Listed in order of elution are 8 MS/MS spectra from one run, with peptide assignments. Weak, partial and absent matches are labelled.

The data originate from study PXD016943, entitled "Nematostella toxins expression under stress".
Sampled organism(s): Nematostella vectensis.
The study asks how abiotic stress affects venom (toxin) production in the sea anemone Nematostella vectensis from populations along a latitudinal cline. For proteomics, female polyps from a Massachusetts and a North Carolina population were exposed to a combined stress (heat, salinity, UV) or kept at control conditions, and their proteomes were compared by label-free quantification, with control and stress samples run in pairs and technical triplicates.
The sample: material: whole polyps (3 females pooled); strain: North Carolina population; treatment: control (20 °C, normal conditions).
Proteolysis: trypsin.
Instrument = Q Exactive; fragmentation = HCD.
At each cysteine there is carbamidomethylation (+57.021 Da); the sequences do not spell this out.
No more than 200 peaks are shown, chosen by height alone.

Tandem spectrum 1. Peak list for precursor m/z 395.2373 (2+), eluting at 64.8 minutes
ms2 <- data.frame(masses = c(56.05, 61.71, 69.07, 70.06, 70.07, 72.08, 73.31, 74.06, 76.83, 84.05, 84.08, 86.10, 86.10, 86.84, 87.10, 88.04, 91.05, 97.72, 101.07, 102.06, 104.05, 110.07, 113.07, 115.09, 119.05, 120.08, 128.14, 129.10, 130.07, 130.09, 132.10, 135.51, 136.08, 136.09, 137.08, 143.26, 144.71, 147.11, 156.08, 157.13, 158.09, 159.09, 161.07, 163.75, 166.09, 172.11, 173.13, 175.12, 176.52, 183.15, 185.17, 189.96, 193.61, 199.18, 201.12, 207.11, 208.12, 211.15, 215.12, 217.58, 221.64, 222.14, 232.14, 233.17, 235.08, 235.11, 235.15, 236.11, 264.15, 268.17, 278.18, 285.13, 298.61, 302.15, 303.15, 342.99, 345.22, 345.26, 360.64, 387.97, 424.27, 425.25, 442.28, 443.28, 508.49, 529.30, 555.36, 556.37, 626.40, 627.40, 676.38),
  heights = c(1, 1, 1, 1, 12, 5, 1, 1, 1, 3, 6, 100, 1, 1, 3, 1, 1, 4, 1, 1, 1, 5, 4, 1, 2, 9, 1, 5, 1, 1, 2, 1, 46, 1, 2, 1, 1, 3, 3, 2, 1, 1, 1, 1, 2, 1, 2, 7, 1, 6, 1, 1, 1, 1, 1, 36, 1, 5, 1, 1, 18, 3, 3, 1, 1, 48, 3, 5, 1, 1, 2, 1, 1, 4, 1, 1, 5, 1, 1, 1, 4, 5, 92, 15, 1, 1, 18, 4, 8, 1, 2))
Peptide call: YAIPIGR
Probability correct: 99%
Modifications: none | Calculated monoisotopic mass: 788.4545 Da | Explained intensity: 82% | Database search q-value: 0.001 | Neutral mass: 788.460 Da
Annotated peaks: y1 +R (175.12); y2 +G (232.14); y3 +I (345.22); y4 +P (442.28); y4^2 (221.64); y5 +I (555.36); y5^2 (278.18); y6 +A (626.40); b2 +YA (235.11); y1-17 (158.09); y2-17 (215.12); y4-18 (424.27); y4-17 (425.25); a2 (207.11); int IP-28 (183.15); int IP (211.15); int PIG (268.17); imm. P (70.07); imm. L/I (86.10); imm. Y (136.08); imm. L/I 13C (87.10); imm. Y 13C (137.08); a2 13C (208.12); y4^2 13C (222.14); b2 13C (236.11); y4 13C (443.28); y5 13C (556.37); y6 13C (627.40)

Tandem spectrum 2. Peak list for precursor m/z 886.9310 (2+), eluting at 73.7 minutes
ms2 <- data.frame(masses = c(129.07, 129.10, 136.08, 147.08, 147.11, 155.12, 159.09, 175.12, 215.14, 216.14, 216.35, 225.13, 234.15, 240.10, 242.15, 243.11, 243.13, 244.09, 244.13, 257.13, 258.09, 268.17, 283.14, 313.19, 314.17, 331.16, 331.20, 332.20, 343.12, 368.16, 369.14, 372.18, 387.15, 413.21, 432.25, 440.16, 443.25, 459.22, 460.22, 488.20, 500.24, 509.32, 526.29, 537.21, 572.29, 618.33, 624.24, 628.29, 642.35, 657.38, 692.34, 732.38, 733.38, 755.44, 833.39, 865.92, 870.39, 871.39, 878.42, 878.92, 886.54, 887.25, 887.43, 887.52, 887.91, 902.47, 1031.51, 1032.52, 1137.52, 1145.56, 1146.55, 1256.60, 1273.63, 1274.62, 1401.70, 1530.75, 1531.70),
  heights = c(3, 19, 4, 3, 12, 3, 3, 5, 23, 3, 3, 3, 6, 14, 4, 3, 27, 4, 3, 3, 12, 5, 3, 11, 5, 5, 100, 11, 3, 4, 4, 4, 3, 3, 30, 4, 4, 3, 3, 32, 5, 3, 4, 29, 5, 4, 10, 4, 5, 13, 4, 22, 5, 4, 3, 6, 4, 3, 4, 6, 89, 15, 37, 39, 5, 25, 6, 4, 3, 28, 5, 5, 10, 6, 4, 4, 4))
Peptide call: LEEQQNEGINWTPSK
Probability correct: 99%
Modifications: none | Calculated monoisotopic mass: 1771.8377 Da | Explained intensity: 48% | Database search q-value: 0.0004 | Neutral mass: 1771.847 Da
Annotated peaks: y1 +K (147.11); y2 +S (234.15); y3 +P (331.20); y4 +T (432.25); y5 +W (618.33); y6 +N (732.38); y8 +GI (902.47); y9 +E (1031.51); y10 +N (1145.56); y11 +Q (1273.63); y12 +Q (1401.70); b2 +LE (243.13); b3 +E (372.18); b4 +Q (500.24); b5 +Q (628.29); y1-18 (129.10); y2-18 (216.14); y3-18 (313.19); y3-17 (314.17); y11-17 (1256.60); y12-18^2 (692.34); b2-18 (225.13); b10-18 (1137.52); a2 (215.14); parent-17^2 (878.42); int NE (244.09); int QQ (257.13); int EEQ (387.15); imm. W (159.09); y3 13C (332.20); y6 13C (733.38); y9 13C (1032.52)

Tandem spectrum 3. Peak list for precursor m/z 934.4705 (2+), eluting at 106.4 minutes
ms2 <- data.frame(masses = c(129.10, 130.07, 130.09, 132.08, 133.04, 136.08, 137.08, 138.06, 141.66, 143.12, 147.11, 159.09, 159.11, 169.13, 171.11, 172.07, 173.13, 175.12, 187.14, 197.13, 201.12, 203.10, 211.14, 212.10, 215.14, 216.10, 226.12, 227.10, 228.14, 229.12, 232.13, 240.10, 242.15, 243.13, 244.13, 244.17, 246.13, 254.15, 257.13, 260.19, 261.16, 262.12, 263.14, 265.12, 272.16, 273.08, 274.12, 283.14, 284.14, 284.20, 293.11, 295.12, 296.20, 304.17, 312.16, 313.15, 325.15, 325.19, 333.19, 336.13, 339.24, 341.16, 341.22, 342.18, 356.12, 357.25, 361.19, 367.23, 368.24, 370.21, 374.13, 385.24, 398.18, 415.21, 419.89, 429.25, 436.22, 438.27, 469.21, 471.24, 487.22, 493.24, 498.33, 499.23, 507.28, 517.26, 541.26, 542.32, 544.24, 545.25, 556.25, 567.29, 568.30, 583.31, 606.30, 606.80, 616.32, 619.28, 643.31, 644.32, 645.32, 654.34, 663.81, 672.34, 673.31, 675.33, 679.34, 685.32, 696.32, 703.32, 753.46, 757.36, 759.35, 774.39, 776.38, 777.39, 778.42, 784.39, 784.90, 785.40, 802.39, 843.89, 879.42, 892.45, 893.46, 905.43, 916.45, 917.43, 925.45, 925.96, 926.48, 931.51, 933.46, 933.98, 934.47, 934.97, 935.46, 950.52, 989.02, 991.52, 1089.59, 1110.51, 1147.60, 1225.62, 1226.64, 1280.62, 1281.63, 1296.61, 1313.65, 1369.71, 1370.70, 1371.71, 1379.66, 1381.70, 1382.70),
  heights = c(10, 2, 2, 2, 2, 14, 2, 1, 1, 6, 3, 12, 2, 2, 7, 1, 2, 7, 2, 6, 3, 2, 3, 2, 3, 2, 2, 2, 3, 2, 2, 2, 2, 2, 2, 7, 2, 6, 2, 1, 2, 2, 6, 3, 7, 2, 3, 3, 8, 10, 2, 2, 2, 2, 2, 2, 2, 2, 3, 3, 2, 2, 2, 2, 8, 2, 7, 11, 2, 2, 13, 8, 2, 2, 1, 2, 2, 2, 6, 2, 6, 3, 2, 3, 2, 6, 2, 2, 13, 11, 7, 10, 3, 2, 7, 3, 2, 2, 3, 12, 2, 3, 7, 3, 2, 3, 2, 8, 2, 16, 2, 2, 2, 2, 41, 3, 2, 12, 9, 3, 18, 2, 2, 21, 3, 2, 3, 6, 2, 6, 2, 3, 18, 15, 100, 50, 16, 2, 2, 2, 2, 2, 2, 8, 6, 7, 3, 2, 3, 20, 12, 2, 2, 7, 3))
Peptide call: [Carbamyl]-DNTLGVSFVPVEPGEHK
Probability correct: 85%
Not ruled out: something else, 15%
Modifications: carbamylation on the N-terminus | Calculated monoisotopic mass: 1866.9112 Da | Explained intensity: 38% | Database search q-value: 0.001 | Neutral mass: 1866.926 Da
Annotated peaks: y1 +K (147.11); y5 (567.29); y6 +E (696.32); y8 +PV (892.45); y9 +V (991.52); y11 +SF (1225.62); y13 +GV (1381.70); b2 +[Carbamyl]-DN (273.08); b3 +T (374.13); b4 +L (487.22); b5 +G (544.24); b6 +V (643.31); y1-18 (129.10); y1-17 (130.09); y7-18 (777.39); y12-17^2 (654.34); b3-18 (356.12); b4-18 (469.21); parent-18^2 (925.45); parent-17^2 (925.96); parent^2 (934.47); int GVS-18 (226.12); int GVS (244.13); int TLG-18 (254.15); int TLG (272.16); int VPV (296.20); y5 13C (568.30); y8 13C (893.46); parent^2 13C (934.97); parent^2 13C2 (935.46); y11 13C (1226.64); y13 13C (1382.70)

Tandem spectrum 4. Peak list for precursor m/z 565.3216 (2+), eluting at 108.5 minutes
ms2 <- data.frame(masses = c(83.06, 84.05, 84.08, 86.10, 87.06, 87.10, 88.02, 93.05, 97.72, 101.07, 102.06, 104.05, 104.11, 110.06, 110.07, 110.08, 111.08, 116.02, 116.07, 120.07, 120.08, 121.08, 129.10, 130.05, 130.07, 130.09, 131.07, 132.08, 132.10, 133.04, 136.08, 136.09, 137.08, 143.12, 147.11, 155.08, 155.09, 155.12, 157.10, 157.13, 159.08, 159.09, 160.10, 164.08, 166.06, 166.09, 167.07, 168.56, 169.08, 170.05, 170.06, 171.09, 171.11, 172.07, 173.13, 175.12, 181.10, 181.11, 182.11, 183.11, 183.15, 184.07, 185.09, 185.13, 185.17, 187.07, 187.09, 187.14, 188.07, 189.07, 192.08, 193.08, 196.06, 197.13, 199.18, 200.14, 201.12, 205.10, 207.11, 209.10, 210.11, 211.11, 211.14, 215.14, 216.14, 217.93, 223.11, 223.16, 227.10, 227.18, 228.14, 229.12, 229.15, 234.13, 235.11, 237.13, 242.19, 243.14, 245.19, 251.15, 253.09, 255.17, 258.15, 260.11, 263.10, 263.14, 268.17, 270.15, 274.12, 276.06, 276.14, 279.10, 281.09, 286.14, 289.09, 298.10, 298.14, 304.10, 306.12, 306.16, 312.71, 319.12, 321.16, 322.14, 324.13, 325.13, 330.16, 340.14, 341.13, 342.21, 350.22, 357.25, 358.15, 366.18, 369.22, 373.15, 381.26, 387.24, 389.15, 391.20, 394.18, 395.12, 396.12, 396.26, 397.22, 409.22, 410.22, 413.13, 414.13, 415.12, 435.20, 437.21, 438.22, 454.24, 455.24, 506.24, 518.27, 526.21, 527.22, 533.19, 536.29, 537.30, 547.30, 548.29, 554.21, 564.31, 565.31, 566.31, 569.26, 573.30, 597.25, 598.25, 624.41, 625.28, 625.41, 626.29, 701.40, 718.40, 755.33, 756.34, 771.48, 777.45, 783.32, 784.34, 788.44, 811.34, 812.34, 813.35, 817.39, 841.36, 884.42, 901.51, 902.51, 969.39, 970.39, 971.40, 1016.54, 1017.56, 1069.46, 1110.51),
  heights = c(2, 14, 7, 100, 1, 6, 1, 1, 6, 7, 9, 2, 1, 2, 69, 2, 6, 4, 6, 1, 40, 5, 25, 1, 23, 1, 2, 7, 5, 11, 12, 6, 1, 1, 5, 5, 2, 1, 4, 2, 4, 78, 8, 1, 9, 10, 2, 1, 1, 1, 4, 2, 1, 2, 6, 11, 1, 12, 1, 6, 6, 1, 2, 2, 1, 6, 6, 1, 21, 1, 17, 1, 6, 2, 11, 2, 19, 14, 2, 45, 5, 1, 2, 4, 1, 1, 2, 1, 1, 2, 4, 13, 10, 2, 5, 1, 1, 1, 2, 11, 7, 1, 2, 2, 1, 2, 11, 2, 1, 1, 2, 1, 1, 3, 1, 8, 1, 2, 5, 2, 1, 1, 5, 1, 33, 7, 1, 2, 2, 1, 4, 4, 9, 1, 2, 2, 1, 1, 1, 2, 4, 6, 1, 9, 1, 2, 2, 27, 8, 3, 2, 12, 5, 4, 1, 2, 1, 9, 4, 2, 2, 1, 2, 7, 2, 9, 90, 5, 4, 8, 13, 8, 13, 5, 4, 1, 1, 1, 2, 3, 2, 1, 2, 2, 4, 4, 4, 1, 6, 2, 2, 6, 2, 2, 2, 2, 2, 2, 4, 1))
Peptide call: LDLSKPISAW
Probability correct: 45%
Not ruled out: something else, 55%
Neutral mass: 1128.629 Da
Annotated peaks: y1 +W (205.10); y2 +A (276.14); y5 +PIS (573.30); y6 +K (701.40); y7 +S (788.44); y8 +L (901.51); y9 +D (1016.54); b2 +LD (229.12); b3 +L (342.21); y1-18 (187.09); a2 (201.12); int PISA (369.22); imm. K-17 (84.08); imm. L/I (86.10); imm. W (159.09); imm. L/I 13C (87.10); imm. W 13C (160.10); y8 13C (902.51)

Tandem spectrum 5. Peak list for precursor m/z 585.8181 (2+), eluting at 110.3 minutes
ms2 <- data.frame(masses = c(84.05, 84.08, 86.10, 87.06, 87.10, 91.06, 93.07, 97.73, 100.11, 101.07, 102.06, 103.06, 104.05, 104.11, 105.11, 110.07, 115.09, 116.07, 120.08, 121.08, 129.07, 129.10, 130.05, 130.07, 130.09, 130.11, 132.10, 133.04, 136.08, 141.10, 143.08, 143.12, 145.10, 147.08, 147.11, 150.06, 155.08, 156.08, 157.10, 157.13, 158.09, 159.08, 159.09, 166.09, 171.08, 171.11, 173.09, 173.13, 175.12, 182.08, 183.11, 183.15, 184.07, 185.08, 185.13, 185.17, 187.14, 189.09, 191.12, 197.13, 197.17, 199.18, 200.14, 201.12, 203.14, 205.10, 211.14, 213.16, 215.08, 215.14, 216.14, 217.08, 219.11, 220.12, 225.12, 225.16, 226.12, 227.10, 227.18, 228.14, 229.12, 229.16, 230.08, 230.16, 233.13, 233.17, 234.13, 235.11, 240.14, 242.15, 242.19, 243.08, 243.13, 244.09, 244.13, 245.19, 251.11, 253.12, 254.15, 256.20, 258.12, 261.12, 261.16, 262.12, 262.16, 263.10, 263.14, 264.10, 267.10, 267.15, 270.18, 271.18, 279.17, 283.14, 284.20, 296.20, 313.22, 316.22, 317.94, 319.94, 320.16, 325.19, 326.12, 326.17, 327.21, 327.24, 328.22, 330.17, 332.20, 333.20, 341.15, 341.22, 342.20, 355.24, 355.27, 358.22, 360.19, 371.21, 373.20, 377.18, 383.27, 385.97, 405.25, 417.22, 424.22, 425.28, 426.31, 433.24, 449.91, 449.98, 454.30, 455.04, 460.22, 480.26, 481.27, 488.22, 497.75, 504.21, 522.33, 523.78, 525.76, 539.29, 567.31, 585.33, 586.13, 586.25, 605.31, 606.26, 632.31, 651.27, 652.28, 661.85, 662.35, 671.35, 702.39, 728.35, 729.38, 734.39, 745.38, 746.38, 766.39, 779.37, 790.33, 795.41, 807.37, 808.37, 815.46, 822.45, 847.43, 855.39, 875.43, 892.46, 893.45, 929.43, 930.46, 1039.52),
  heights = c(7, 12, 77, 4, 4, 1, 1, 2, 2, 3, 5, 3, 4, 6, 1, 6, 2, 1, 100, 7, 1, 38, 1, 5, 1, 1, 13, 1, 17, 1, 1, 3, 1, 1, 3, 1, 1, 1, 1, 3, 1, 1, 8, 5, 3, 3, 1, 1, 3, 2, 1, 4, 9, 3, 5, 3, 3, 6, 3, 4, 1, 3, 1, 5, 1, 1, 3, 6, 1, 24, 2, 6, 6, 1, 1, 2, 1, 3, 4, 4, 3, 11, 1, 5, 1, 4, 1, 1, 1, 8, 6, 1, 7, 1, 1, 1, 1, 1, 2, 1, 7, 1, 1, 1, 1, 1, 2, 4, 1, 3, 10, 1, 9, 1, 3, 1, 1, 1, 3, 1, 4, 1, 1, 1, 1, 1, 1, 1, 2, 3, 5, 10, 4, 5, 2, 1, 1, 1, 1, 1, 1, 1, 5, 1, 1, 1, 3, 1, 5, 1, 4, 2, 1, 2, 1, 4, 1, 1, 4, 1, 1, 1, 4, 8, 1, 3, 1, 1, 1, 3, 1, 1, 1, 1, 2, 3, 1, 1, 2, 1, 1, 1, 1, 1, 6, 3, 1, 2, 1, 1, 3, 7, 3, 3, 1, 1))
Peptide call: IKYPENFFL
Probability correct: 35%
Not ruled out: something else, 65%
Neutral mass: 1169.622 Da
Annotated peaks: y1 +L (132.10); y2 +F (279.17); y6 (766.39); y7 +Y (929.43); b2 +IK (242.19); b3 +Y (405.25); b6 +PEN (745.38); b6^2 (373.20); b7 +F (892.46); b8 +F (1039.52); y2-18 (261.16); b2-17 (225.16); b6-17 (728.35); b7-17 (875.43); int PEN (341.15); int PENF (488.22); imm. E-18 (84.05); imm. K-17 (84.08); imm. L/I (86.10); imm. N (87.06); imm. E (102.06); imm. F (120.08); imm. Y (136.08); imm. L/I 13C (87.10); imm. F 13C (121.08); b6 13C (746.38)

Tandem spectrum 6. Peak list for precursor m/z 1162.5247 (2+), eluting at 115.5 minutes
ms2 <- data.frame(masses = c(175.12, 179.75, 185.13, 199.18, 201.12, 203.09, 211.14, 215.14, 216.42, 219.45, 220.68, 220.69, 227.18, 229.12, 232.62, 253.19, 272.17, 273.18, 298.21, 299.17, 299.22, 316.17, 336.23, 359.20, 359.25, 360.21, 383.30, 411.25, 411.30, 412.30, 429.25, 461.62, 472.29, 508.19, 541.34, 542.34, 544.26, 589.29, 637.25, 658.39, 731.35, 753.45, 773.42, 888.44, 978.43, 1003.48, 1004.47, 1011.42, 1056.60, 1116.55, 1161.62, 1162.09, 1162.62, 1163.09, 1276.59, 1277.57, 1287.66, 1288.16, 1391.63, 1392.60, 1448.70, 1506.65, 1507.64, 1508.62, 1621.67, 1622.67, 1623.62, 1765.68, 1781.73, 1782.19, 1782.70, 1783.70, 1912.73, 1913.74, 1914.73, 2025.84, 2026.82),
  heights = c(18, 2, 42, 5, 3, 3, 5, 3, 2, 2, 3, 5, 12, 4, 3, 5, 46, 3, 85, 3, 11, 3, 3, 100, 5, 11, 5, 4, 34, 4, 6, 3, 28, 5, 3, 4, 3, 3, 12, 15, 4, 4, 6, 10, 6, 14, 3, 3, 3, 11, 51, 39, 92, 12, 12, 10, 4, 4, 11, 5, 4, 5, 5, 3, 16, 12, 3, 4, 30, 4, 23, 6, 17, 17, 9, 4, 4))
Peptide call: AIILMCDDDCLDDDSVISPR at M+1
Probability correct: 99%
Modifications: only the fixed ones | Calculated monoisotopic mass: 2322.0178 Da | Explained intensity: 61% | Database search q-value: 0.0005 | Neutral mass: 2323.035 Da (M+1 peak)
Annotated peaks: y1 +R (175.12); y2 +P (272.17); y3 +S (359.20); y4 +I (472.29); y6 +SV (658.39); y7 +D (773.42); y8 +D (888.44); y9 +D (1003.48); y10 +L (1116.55); y11 +C (1276.59); y12 +D (1391.63); y13 +D (1506.65); y14 +D (1621.67); y15 +C (1781.73); y16 +M (1912.73); y17 +L (2025.84); b2 +AI (185.13); b3 +I (298.21); b4 +L (411.30); b5 +M (542.34); a4 (383.30); int II-28 (199.18); int IS (201.12); int II (227.18); int LD (229.12); y2 13C (273.18); b3 13C (299.22); y3 13C (360.21); b4 13C (412.30); y9 13C (1004.47); y13 13C (1507.64); y14 13C (1622.67); y16 13C (1913.74)

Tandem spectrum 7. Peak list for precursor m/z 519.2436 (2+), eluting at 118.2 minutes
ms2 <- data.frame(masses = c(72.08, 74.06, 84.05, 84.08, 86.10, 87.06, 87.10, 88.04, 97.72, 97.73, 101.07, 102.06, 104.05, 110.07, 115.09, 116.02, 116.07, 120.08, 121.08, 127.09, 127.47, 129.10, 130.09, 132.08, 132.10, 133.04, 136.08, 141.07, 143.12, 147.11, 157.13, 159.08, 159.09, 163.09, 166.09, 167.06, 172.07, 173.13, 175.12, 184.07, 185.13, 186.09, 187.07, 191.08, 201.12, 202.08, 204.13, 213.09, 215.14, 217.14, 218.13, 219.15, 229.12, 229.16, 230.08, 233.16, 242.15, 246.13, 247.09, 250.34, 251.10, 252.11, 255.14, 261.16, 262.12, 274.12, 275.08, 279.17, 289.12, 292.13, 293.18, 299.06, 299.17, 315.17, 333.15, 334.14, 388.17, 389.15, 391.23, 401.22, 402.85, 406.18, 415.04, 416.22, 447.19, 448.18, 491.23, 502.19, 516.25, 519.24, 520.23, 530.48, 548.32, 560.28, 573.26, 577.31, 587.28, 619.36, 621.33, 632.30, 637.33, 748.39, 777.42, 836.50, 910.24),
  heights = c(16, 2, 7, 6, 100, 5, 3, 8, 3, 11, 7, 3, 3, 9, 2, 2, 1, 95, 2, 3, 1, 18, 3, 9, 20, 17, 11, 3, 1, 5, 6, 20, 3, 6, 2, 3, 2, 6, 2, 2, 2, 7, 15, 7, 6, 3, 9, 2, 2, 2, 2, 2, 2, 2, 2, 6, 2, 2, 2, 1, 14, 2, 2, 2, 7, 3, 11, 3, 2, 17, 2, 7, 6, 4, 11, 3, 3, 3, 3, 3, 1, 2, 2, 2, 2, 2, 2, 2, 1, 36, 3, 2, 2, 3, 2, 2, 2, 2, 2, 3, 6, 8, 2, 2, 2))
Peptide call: DAFNAINCL
Probability correct: 70%
Not ruled out: something else, 30%
Neutral mass: 1036.473 Da
Annotated peaks: y1 +L (132.10); y2 +C (292.13); y3 +N (406.18); b2 +DA (187.07); b3 +F (334.14); b4 +N (448.18); b6 +AI (632.30); y2-18 (274.12); y3-18 (388.17); y3-17 (389.15); b5-17 (502.19); a1 (88.04); a2 (159.08); int AI-28 (157.13); int AI (185.13); int NA (186.09); int NC-28 (247.09); int FN (262.12); int NC (275.08); int NAI (299.17); imm. L/I (86.10); imm. N (87.06); imm. F (120.08); imm. C(cam) (133.04); imm. L/I 13C (87.10); imm. F 13C (121.08)

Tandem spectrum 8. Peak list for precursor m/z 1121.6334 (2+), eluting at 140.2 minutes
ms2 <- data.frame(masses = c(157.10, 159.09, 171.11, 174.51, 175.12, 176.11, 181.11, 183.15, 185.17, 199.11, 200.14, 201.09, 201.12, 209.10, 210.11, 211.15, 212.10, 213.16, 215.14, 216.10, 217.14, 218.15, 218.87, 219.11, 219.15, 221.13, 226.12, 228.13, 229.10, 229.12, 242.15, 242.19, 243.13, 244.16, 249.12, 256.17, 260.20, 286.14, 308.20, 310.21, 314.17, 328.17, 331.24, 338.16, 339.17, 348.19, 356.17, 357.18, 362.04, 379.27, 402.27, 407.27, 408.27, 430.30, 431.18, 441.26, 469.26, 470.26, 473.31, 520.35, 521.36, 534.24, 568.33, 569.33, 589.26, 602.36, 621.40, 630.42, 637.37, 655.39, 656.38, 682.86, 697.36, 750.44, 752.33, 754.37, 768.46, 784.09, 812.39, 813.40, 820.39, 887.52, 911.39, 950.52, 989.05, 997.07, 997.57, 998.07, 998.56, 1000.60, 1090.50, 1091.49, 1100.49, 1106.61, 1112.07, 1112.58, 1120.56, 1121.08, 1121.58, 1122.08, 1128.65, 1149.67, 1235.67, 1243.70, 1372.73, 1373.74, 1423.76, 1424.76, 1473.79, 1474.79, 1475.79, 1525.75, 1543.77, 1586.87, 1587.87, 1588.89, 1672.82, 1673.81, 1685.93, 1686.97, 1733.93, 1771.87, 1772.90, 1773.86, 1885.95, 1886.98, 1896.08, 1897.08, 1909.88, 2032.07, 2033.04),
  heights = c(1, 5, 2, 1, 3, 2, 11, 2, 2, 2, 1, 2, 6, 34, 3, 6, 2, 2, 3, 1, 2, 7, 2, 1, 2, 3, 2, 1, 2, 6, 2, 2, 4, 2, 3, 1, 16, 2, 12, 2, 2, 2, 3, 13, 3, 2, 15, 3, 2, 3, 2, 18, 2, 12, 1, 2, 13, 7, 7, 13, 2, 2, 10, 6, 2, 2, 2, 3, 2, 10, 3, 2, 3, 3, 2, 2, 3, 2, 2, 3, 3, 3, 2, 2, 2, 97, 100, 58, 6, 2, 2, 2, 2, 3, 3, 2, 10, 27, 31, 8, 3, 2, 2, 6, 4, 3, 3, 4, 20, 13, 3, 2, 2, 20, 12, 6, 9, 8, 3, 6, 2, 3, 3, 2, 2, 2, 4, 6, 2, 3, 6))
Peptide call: FTPPLVITEDQLQESIGIIK at M+1
Probability correct: 99%
Modifications: none | Calculated monoisotopic mass: 2240.2304 Da | Explained intensity: 54% | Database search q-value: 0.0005 | Neutral mass: 2241.252 Da (M+1 peak)
Annotated peaks: y2 +IK (260.20); y4 +GI (430.30); y6 +SI (630.42); y8 +QE (887.52); y9 +L (1000.60); y10 +Q (1128.65); y11 +D (1243.70); y12 +E (1372.73); y13 +T (1473.79); y14 +I (1586.87); y15 +V (1685.93); y17 +PL (1896.08); y18^2 +P (997.07); b2 +FT (249.12); b6 (655.39); b7 +I (768.46); b9 +TE (998.56); y2-18 (242.19); b3-18 (328.17); b6-18 (637.37); b7-18 (750.44); a2 (221.13); int PPL (308.20); int PLV (310.21); int DQL (357.18); int PPLV (407.27); int PPLVI (520.35); int PPLVIT (621.40); int PPLV 13C (408.27); int PPLVI 13C (521.36); y18^2 13C (997.57); y18^2 13C2 (998.07); y12 13C (1373.74); y13 13C (1474.79); y13 13C2 (1475.79); y14 13C (1587.87); y17 13C (1897.08)